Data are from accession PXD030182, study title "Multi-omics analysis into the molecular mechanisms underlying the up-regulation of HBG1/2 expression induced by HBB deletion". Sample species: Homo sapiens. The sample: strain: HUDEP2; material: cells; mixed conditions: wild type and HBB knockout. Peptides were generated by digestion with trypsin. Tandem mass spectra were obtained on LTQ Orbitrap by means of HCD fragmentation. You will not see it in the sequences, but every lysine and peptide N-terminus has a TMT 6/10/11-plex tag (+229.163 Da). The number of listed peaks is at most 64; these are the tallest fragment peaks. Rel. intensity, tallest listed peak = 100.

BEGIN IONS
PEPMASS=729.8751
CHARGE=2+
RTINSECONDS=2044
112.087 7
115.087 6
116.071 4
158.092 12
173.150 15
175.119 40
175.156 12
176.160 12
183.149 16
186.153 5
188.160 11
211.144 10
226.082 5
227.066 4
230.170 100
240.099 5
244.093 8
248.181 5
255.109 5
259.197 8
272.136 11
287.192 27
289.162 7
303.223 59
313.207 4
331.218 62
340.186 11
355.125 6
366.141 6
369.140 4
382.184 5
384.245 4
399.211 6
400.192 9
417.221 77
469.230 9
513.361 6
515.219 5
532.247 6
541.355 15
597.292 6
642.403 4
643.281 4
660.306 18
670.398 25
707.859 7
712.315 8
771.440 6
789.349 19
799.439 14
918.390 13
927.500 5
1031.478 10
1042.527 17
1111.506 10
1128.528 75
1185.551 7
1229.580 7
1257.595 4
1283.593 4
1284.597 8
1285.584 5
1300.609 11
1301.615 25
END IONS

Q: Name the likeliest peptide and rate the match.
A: TPLEEQDQNR
Match confidence: 99%
Also possible: none

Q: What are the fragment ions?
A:
175.119	y1
289.162	y2
417.221	y3
532.247	y4
660.306	y5
789.349	y6
918.390	y7
1031.478	y8
1128.528	y9
331.218	b1
541.355	b3
670.398	b4
799.439	b5
927.500	b6
1042.527	b7
158.092	y1-17
272.136	y2-17
399.211	y3-18
400.192	y3-17
515.219	y4-17
643.281	y5-17
1111.506	y9-17
303.223	a1
513.361	a3
642.403	a4
771.440	a5
183.149	int. PL-28
211.144	int. PL
244.093	int. QD
340.186	int. PLE
469.230	int. PLEE
597.292	int. PLEEQ
712.315	int. PLEEQD
112.087	R-17 immonium
230.170	tag ion

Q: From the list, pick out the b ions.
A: b1, b3, b4, b5, b6 and b7.